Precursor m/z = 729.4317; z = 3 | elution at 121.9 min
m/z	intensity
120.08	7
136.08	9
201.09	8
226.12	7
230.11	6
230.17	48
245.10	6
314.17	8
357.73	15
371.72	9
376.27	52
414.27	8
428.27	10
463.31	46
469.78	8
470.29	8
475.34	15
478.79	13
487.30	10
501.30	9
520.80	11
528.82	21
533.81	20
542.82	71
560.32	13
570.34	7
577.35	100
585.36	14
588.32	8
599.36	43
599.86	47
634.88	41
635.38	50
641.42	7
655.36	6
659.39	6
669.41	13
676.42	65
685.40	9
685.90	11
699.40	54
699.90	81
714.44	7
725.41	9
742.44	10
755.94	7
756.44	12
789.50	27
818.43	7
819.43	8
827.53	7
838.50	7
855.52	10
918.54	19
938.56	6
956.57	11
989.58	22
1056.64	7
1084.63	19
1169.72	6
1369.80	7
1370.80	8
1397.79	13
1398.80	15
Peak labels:
  376.27 y1+ +K(tmt)
  463.31 y2+ +S
  577.35 y3+ +N
  676.42 y4+ +V
  789.50 y5+ +L
  918.54 y6+ +E
  989.58 y7+ +A
  501.30 b2+ +(tmt)-RD
  742.44 b4+ +QI
  371.72 b4++
  855.52 b5+ +I
  428.27 b5++
  956.57 b6+ +T
  478.79 b6++
  1084.63 b7+ +Q
  542.82 b7++
  599.36 b8++ +L
  634.88 b9++ +A
  1397.79 b10+ +E
  699.40 b10++
  755.94 b11++ +L
  560.32 y3-NH3+
  659.39 y4-NH3+
  725.41 b4-NH3+
  838.50 b5-NH3+
  938.56 b6-H2O+
  469.78 b6-H2O++
  533.81 b7-H2O++
  714.44 a4+
  827.53 a5+
  1056.64 a7+
  1369.80 a10+
  201.09 int(AE)
  230.11 int(TQ)
  314.17 int(LAE)
  230.17 cleaved tag
  470.29 b6-H2O++ 13C
  599.86 b8++ 13C
  635.38 b9++ 13C
  699.90 b10++ 13C
  756.44 b11++ 13C
  1370.80 a10+ 13C
  1398.80 b10+ 13C
Hits: {"(tmt)-RDQIITQLAELVNSK(tmt)": 0.99}
PTMs: a TMT 6/10/11-plex tag on the N-terminus and a TMT 6/10/11-plex tag on K15 | Precursor error: -4.7 ppm | Bonds covered: 12 of 14 | Protein: THUMP domain-containing protein 1 homolog (CG15014, Q9VZD8) | Location: 216-230 | Organism: Drosophila melanogaster | Neutral mass: 2185.273 Da

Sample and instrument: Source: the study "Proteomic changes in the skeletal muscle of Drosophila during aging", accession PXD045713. Sample source (organism): Drosophila melanogaster. Recorded for this sample: run type: fraction series; strain: w1118; material: thorax (skeletal muscle), male; mixed conditions: age 1 week and 8 weeks; fraction: 7. Peptides were produced with trypsin as the protease. Which instrument and fragmentation? Orbitrap Fusion and HCD.